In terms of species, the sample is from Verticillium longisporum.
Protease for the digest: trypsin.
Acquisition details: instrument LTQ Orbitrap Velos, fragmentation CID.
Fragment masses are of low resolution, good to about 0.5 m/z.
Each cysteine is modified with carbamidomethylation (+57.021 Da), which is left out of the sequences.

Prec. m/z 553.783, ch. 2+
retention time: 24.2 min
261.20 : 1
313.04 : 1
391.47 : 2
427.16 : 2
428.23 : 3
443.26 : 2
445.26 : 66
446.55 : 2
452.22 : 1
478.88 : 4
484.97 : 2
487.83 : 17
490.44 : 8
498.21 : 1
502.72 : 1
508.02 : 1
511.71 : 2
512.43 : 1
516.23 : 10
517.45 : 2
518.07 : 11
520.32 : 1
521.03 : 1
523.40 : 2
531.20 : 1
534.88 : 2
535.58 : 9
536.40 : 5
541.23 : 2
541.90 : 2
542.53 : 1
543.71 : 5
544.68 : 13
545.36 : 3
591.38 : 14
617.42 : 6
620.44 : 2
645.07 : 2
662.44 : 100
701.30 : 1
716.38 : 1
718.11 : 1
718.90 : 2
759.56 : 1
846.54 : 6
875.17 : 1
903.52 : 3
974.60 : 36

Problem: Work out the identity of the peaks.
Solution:
y(5)	445.26
y(6)	516.23
y(7)	617.42
b(4)	490.44
b(5)	591.38
b(6)	662.44
b(8)	846.54
b(9)	903.52
b(10)	974.60
b(10)++	487.83
y(5)-NH3	428.23
precursor-H2O++	544.68

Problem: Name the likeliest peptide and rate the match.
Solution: RFSVTAPSGAN, probability 99%

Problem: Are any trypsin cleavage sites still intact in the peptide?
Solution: Missed sites: 1, after R1.